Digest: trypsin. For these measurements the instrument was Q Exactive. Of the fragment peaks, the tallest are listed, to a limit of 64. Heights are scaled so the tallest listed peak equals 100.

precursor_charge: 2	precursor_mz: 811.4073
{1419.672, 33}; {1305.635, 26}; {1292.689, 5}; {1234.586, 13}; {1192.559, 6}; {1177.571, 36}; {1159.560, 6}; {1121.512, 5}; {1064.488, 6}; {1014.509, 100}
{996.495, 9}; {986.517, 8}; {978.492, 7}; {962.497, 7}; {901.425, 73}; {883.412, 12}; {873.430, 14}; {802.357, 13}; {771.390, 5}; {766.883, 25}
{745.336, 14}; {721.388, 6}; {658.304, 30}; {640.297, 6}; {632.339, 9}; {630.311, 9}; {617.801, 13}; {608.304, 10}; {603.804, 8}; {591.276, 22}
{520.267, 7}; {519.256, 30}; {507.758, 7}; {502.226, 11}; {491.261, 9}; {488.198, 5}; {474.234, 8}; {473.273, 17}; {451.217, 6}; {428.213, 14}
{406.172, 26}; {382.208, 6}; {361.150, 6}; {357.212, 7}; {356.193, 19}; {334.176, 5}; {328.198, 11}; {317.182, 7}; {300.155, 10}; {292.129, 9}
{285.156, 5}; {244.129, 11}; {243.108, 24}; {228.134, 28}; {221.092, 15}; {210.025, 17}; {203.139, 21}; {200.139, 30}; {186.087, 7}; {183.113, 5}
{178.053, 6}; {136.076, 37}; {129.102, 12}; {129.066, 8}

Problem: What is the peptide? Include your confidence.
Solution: {"KDDEGLSGVIYGANLA": "high"}

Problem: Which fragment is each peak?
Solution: 129.066 internal GA | 136.076 immonium Y | 186.087 internal AN | 200.139 internal NL-28 | 203.139 y2 | 221.092 internal YG | 228.134 internal NL | 243.108 internal GAN | 244.129 b2 | 292.129 internal YGA | 300.155 y3-17 | 317.182 y3 | 334.176 internal IYG | 356.193 internal GANL | 357.212 internal LSGV | 406.172 internal YGAN | 428.213 y5-17 | 451.217 b9^2 | 488.198 b4 | 507.758 b10^2 | 591.276 y6-17 | 608.304 y6 | 617.801 b12^2 | 630.311 a6 | 640.297 b6-18 | 658.304 b6 | 721.388 y7 | 745.336 b7 | 766.883 b15^2 | 802.357 b8 | 873.430 a9 | 883.412 b9-18 | 901.425 b9 | 986.517 a10 | 996.495 b10-18 | 1014.509 b10 | 1159.560 b11-18 | 1177.571 b11 | 1234.586 b12 | 1305.635 b13 | 1419.672 b14

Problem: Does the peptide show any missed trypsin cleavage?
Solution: 1, namely after K1.

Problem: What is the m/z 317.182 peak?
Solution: That peak, m/z 317.182, is y3: the last 3 residues (NLA), charge 1+.

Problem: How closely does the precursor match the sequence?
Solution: A theoretical m/z of 811.4070 puts the error at +0.3 ppm.

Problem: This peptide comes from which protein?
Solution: Uncharacterized protein (CAZ10_14755, A0A241XR08), residues 349 to 364 (not unique: other genes encoding it, 2).